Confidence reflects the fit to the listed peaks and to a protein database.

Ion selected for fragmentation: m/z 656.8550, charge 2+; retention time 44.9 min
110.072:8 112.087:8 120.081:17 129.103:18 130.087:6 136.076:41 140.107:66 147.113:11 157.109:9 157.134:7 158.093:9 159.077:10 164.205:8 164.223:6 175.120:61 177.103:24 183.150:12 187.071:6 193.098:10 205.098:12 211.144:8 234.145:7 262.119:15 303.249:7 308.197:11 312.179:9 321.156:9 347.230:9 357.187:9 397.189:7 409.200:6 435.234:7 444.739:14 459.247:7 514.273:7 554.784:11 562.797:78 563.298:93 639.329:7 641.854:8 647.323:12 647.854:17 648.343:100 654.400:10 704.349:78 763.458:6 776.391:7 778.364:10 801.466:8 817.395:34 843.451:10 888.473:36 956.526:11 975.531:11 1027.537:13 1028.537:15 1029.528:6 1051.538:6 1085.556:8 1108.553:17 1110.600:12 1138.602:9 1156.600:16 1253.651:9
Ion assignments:
175.120  y1
843.451  y6
956.526  y7
1085.556  y8
1156.600  y9
357.187  b3
654.400  b5
801.466  b6
975.531  b8
1138.602  b9
157.109  y1-H2O
158.093  y1-NH3
321.156  y2-NH3
1110.600  a9
647.854  precursor-H2O^2+
648.343  precursor-NH3^2+
112.087  imm. R-NH3
120.081  imm. F
136.076  imm. Y
Matches:
#1 RAEIK(prop)FSSYR (90%)
Molecular formula: C59H93N17O17; Error: +1.5 ppm; Backbone bonds with an ion: 8 of 9; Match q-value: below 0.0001; From protein: Prostaglandin E synthase 2 (PTGES2, Q9H7Z7); Position in protein: 137-146; Species: Homo sapiens

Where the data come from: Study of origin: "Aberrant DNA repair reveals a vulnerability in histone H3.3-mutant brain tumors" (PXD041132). The origin of the sample is Homo sapiens. The sample: strain: U2OS; material: cells (histone gel bands from total extract). Protease: trypsin. Spectra were acquired by HCD fragmentation; the instrument was Q Exactive HF.